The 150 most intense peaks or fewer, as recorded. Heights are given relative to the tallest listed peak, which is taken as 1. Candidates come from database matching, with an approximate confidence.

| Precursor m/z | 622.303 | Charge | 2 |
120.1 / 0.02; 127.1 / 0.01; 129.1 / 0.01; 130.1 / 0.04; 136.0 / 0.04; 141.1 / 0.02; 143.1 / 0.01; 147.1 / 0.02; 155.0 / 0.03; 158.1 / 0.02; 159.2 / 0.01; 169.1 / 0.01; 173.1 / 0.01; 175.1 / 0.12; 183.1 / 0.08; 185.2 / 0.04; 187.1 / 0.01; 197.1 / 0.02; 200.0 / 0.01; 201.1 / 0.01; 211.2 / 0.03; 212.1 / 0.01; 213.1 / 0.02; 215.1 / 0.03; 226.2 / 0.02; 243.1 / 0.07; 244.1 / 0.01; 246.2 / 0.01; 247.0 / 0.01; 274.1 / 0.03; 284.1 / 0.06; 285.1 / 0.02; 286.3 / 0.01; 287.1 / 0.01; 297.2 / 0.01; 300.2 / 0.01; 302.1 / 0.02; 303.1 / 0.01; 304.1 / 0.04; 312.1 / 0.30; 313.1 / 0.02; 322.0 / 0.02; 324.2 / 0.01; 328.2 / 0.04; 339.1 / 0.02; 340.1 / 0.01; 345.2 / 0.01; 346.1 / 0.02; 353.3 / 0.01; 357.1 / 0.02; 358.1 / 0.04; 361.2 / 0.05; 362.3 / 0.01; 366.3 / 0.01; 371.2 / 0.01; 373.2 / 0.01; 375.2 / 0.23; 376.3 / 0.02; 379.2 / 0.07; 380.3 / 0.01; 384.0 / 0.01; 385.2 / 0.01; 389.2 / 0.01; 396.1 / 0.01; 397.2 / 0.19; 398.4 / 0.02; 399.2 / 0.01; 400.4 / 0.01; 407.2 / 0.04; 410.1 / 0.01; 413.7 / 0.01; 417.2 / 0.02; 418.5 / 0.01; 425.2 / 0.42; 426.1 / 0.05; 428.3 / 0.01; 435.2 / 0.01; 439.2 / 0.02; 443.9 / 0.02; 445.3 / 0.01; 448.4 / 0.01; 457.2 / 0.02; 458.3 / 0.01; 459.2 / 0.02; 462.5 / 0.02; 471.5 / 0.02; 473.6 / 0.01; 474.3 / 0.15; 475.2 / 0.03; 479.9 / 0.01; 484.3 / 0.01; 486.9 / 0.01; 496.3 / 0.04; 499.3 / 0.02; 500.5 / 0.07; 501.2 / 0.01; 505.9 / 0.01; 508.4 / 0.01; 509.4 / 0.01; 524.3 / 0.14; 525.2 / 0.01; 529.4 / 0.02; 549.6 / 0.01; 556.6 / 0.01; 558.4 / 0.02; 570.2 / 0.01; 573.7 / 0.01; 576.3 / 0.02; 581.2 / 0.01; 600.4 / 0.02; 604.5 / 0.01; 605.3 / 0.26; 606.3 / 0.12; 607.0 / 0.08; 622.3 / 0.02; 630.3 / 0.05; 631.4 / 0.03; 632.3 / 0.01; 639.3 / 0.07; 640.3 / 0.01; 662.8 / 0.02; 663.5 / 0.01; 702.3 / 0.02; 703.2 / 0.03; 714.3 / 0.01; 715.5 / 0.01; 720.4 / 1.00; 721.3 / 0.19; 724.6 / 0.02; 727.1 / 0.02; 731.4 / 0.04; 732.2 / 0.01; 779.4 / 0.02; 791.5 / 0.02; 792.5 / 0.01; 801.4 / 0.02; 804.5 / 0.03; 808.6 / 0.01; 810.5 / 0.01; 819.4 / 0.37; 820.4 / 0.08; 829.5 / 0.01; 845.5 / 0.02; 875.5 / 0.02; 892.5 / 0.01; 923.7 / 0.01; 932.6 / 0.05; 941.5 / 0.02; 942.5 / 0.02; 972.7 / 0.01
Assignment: (-17.03)-QAELVDMVAER
Probability correct: 99%
Other contenders: none close
PTMs: cyclisation to pyroglutamate on the N-terminus
Formula: C52H86N14O19S
Calculated mass: 1242.5914 Da
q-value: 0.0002
Protein match: DNA starvation/stationary phase protection protein (N4G62_00240, A0ABU5LKJ4)
Protein positions: 83-93
Order taken from the database: Q1-A2
Fragment ions:
y1 175.1
y2 304.1
y3 375.2
y4 474.3
y5 605.3
y6 720.4
y7 819.4
y8 932.6
b2 183.1
b3 312.1
b4 425.2
b5 524.3
b6 639.3
y3-18 357.1
y3-17 358.1
y6-18 702.3
b4-18 407.2
a2 155.0
a3 284.1
a4 397.2
a5 496.3
y3 M+1 376.3
b4 M+1 426.1
y4 M+1 475.2
b5 M+1 525.2
y5 M+1 606.3
b6 M+1 640.3
y6 M+1 721.3
y7 M+1 820.4

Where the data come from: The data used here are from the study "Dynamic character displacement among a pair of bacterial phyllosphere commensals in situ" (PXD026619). The study's record names Rhizobium sp. Leaf68 and Sphingomonas sp. Leaf257. Digest: trypsin. Measured on Orbitrap Fusion (HCD). Fragment masses are of low resolution, good to about 0.5 m/z.